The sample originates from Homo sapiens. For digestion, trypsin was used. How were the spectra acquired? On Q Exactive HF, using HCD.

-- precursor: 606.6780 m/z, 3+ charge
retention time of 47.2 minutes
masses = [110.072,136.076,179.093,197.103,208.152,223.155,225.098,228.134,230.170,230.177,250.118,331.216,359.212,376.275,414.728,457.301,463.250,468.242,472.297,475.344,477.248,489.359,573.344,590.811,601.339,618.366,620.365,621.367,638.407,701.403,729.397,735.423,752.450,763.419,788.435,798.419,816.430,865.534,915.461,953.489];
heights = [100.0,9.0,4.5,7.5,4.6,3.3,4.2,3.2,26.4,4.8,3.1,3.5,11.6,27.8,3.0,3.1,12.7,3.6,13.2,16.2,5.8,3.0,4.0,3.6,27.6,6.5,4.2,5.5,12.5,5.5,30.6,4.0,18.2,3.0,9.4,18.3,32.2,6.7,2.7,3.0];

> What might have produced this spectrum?
[+229.1629]-ELEQSHINYVK[+229.1629] - 99%

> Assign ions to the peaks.
110.072 imm. H | 816.430 b5 | 729.397 b4 | 376.275 y1 | 601.339 b3 | 230.170 cleaved tag | 798.419 b5-18 | 752.450 y4 | 475.344 y2 | 472.297 b2 | 638.407 y3 | 359.212 b1 | 788.435 a5 | 136.076 imm. Y | 197.103 internal SH-28 | 865.534 y5 | 477.248 b6^2 | 701.403 a4 | 225.098 internal SH | 573.344 a3 | 735.423 y4-17 | 590.811 b8^2 | 468.242 b6-18^2 | 331.216 a1 | 228.134 internal IN | 953.489 b6

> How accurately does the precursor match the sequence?
The calculated m/z is 606.6769, so the error is +1.8 ppm.

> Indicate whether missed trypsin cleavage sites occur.
There are none.

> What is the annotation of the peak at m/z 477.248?
The annotation at m/z 477.248 is b6^2, which stands for the first 6 residues (ELEQSH), charge 2+.